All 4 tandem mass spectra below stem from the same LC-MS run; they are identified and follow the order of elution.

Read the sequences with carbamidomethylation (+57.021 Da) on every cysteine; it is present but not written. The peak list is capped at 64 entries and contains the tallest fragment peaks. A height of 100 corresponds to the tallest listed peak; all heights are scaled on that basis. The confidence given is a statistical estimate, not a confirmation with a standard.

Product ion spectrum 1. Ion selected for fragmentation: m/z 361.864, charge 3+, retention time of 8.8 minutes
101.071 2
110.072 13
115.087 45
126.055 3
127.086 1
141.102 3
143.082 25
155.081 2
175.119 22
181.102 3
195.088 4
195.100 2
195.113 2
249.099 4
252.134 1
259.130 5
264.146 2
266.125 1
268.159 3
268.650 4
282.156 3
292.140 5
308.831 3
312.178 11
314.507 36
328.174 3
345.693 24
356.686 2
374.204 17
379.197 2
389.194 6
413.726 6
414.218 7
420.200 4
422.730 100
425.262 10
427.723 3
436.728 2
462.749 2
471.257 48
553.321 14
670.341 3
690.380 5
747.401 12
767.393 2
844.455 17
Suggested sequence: AAPPGHQLHR
ID confidence: 0.99
Identified fragments: y1 at 175.119 | y2 at 312.178 | y3 at 425.262 | y4 at 553.321 | y5 at 690.380 | y5++ at 345.693 | y6 at 747.401 | y6++ at 374.204 | y7 at 844.455 | y7++ at 422.730 | y7+++ at 282.156 | y8++ at 471.257 | y8+++ at 314.507 | b2 at 143.082 | y4-NH3++ at 268.650 | y7-NH3++ at 414.218 | y8-NH3++ at 462.749 | a2 at 115.087 | internal PG-CO at 127.086 | internal PG at 155.081 | internal GH at 195.088 | internal PP at 195.113 | internal PPG at 252.134 | internal HQ at 266.125 | internal PGH at 292.140 | internal PPGH at 389.194 | internal PGHQ at 420.200 | internal PGHQLH at 670.341 | imm(Q) at 101.071 | imm(H) at 110.072

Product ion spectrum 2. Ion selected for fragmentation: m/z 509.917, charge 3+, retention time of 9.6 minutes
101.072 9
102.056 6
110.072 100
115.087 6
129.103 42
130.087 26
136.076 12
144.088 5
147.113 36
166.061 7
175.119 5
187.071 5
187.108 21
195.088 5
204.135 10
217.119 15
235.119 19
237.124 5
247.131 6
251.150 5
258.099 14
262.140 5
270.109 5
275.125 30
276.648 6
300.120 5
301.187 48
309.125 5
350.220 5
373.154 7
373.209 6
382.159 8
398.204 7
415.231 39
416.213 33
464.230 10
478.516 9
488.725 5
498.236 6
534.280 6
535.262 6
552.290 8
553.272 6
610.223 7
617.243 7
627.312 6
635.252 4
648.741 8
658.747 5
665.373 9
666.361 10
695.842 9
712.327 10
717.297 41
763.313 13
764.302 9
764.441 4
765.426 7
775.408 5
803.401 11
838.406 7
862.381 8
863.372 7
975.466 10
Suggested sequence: HHGESSQVLHPGN(+0.98)K
ID confidence: 0.99
Identified fragments: y1 at 147.113 | y2 at 262.140 | y4 at 416.213 | y5 at 553.272 | y6 at 666.361 | y7 at 765.426 | y10++ at 534.280 | y12++ at 627.312 | y13++ at 695.842 | y13+++ at 464.230 | b2 at 275.125 | b6 at 635.252 | b7 at 763.313 | b7++ at 382.159 | b8 at 862.381 | b9 at 975.466 | y1-H2O at 129.103 | y1-NH3 at 130.087 | y4-H2O at 398.204 | b6-H2O at 617.243 | b6-H2O++ at 309.125 | b7-H2O++ at 373.154 | a2 at 247.131 | internal GE at 187.071 | internal HG at 195.088 | internal HP at 235.119 | internal LH at 251.150 | internal PGN(+0.98) at 270.109 | internal VLH at 350.220 | imm(Q) at 101.072 | imm(E) at 102.056 | imm(H) at 110.072

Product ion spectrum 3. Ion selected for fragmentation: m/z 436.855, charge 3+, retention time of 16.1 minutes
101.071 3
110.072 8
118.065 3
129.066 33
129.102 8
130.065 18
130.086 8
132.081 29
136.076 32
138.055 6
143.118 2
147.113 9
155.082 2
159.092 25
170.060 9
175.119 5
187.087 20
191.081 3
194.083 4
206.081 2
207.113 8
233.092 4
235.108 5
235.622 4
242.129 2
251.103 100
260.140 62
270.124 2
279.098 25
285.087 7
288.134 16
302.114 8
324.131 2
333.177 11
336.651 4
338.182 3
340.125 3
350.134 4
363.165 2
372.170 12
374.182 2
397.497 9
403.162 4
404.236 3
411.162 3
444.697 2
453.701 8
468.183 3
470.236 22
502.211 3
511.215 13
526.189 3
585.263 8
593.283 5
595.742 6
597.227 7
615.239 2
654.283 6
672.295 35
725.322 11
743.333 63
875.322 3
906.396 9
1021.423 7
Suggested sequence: TWDYASDHGEK
ID confidence: 0.99
Identified fragments: y1 at 147.113 | y3 at 333.177 | y4 at 470.236 | y4++ at 235.622 | y5 at 585.263 | y6 at 672.295 | y6++ at 336.651 | y7 at 743.333 | y7++ at 372.170 | y8 at 906.396 | y8++ at 453.701 | y9 at 1021.423 | y9++ at 511.215 | b2 at 288.134 | b3 at 403.162 | y1-H2O at 129.102 | y1-NH3 at 130.086 | y6-H2O at 654.283 | y7-H2O at 725.322 | y7-H2O++ at 363.165 | y8-H2O++ at 444.697 | y9-H2O++ at 502.211 | y10-NH3++ at 595.742 | b2-H2O at 270.124 | a2 at 260.140 | internal YA-CO at 207.113 | internal YA at 235.108 | internal DY-CO at 251.103 | internal DY at 279.098 | internal WD at 302.114 | internal HGE at 324.131 | internal SDH at 340.125 | internal DYA at 350.134 | internal ASDH at 411.162 | imm(H) at 110.072 | imm(Y) at 136.076 | imm(W) at 159.092

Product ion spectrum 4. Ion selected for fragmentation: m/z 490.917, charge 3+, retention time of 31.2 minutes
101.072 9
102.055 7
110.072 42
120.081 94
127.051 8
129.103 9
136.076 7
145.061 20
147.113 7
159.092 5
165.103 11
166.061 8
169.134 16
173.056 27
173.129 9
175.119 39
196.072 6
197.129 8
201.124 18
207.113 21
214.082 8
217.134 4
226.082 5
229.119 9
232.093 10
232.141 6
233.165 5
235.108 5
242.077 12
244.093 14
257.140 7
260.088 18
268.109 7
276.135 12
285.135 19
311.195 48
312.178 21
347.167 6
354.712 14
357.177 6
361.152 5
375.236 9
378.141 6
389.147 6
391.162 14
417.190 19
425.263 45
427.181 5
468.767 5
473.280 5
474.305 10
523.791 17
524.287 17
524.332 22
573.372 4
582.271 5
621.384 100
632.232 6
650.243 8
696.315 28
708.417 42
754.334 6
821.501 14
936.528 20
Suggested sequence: DGSFQDLSPVIHR
ID confidence: 0.99
Identified fragments: y1 at 175.119 | y2 at 312.178 | y3 at 425.263 | y4 at 524.332 | y5 at 621.384 | y5++ at 311.195 | y6 at 708.417 | y6++ at 354.712 | y7 at 821.501 | y8 at 936.528 | y8++ at 468.767 | b2 at 173.056 | b3 at 260.088 | b6 at 650.243 | y9-H2O++ at 523.791 | y9-NH3++ at 524.287 | b3-H2O at 242.077 | b4-H2O at 389.147 | b6-H2O at 632.232 | a2 at 145.061 | a3 at 232.093 | internal PV-CO at 169.134 | internal LS-CO at 173.129 | internal PV at 197.129 | internal LS at 201.124 | internal SF-CO at 207.113 | internal DL at 229.119 | internal SF at 235.108 | internal QD at 244.093 | internal FQ at 276.135 | internal QDL at 357.177 | internal FQD at 391.162 | imm(Q) at 101.072 | imm(H) at 110.072 | imm(F) at 120.081

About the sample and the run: The biological material was derived from Homo sapiens. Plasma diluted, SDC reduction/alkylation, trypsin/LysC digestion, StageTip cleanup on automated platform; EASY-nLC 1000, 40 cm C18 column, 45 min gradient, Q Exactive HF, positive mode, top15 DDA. Sample details: material: blood plasma. Tandem mass spectra were obtained by HCD.